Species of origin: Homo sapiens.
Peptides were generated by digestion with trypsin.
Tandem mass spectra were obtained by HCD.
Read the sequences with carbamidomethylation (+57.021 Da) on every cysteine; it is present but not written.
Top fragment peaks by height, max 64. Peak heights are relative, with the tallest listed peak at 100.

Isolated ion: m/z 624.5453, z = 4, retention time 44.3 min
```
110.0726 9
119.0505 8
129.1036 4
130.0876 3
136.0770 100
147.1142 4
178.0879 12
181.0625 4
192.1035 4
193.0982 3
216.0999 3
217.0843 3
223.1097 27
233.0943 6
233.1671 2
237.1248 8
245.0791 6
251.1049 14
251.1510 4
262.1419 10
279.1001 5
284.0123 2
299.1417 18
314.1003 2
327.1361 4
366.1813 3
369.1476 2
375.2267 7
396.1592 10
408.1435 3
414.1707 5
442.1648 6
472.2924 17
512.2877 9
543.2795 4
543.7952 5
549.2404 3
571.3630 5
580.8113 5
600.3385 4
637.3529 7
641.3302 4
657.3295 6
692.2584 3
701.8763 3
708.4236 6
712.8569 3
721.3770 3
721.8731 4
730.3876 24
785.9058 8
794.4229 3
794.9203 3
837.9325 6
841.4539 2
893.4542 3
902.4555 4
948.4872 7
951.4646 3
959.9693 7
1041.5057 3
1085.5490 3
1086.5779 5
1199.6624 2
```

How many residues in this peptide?
Residues: 20.

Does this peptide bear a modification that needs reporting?
Negative.

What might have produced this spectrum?
1. YSYYDESQGEIYRSIEHLDK (very high, 99%)

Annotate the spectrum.
110.0726  immonium H
129.1036  y1-H2O
130.0876  y1-NH3
136.0770  immonium Y
147.1142  y1
216.0999  int. SQ
217.0843  int. ES
223.1097  a2
233.0943  b2-H2O
245.0791  int. DE
251.1049  b2
251.1510  int. HL
262.1419  y2
279.1001  int. YD
299.1417  int. YY-CO
327.1361  int. YY
366.1813  int. HLD
375.2267  y3
396.1592  b3-H2O
408.1435  int. YDE
414.1707  b3
442.1648  int. YYD
512.2877  y4
580.8113  y9++
637.3529  y10++
641.3302  y5
692.2584  b5
701.8763  y11++
721.3770  y12-H2O++
721.8731  y12-NH3++
730.3876  y12++
785.9058  y13-NH3++
794.4229  y13++
794.9203  y13++ isotope
837.9325  y14++
841.4539  y7
893.4542  y15-H2O++
902.4555  y15++
951.4646  y16-NH3++
959.9693  y16++
1041.5057  y17++

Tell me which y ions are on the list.
y1, y2, y3, y4, y5, y7, y9, y10, y11, y12, y13, y14, y15, y16 and y17.